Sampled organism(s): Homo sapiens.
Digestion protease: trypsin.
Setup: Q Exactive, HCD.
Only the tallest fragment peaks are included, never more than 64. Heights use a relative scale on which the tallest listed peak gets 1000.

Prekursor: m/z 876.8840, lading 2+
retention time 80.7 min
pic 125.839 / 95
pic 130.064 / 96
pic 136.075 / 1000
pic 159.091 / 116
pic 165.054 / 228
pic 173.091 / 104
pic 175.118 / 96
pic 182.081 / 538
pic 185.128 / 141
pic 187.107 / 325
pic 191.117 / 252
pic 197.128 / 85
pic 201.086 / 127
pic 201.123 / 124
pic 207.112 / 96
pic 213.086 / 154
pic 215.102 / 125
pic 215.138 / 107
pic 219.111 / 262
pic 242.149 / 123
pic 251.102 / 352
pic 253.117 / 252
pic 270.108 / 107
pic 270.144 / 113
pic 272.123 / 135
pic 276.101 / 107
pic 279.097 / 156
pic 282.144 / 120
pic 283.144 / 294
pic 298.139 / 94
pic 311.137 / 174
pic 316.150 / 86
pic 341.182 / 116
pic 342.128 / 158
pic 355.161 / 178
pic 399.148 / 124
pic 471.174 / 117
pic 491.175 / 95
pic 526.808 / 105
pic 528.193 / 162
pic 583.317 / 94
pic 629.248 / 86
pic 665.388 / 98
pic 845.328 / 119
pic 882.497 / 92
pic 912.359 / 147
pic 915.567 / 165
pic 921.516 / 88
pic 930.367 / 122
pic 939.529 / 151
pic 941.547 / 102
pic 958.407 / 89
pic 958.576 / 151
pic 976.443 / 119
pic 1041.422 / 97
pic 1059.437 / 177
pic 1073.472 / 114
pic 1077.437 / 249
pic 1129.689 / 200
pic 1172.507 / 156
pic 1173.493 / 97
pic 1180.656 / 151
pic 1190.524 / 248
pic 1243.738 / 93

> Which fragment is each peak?
ion	m/z
y1	182.081
y2	253.117
b2	215.102
b3	316.150
b9	930.367
b10	1077.437
b11	1190.524
b3-H2O	298.139
b4-H2O	355.161
b9-H2O	912.359
b10-H2O	1059.437
b11-H2O	1172.507
a2	187.107
internal-GPD	270.108
internal-PDE	342.128
internal-GPDE	399.148
internal-PDEE	471.174
immonium Y	136.075

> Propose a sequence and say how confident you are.
DVTGPDEESFLYFAY
Est. probability: 99%
Not ruled out: none in contention

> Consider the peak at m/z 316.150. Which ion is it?
Peak at m/z 316.150, assigned b3: the first 3 residues (DVT), charge 1+.

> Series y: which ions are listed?
y1 and y2.